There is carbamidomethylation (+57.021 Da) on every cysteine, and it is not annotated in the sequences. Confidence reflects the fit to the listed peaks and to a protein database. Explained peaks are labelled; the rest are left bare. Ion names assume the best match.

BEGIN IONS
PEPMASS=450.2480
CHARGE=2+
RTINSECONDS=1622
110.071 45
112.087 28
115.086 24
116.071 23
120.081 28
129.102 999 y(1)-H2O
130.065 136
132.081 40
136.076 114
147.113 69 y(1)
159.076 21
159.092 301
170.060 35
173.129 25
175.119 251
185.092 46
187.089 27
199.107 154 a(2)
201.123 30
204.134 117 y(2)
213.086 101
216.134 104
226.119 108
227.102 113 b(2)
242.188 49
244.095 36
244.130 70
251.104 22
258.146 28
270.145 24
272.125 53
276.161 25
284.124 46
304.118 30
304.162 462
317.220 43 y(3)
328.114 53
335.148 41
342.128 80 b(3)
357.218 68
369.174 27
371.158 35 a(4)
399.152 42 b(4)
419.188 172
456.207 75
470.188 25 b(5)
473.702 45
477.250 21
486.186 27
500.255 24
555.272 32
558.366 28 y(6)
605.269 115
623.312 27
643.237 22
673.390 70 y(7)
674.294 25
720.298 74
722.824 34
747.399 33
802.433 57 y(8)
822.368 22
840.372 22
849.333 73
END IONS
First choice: PEDGALLGK (confidence 0.90)
Mods: none; Molecular formula: C39H66N10O14; Share of listed intensity explained: 35%; Bond coverage: 8 of 8; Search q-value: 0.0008; From protein: Polypeptide N-acetylgalactosaminyltransferase 2 (GALNT2, Q10471); Residues: 181-189; Organism: Homo sapiens; Precursor neutral mass: 898.481 Da; Cleavage: one end was not made by the enzyme; Stretches of unproven order: none

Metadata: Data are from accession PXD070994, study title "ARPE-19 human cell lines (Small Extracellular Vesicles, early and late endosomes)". Sample from Homo sapiens. Experimental condition: strain: ARPE-19; material: late endosomes; genotype: wild type. Peptides were generated by digestion with trypsin. The mass spectrometer was Q Exactive HF.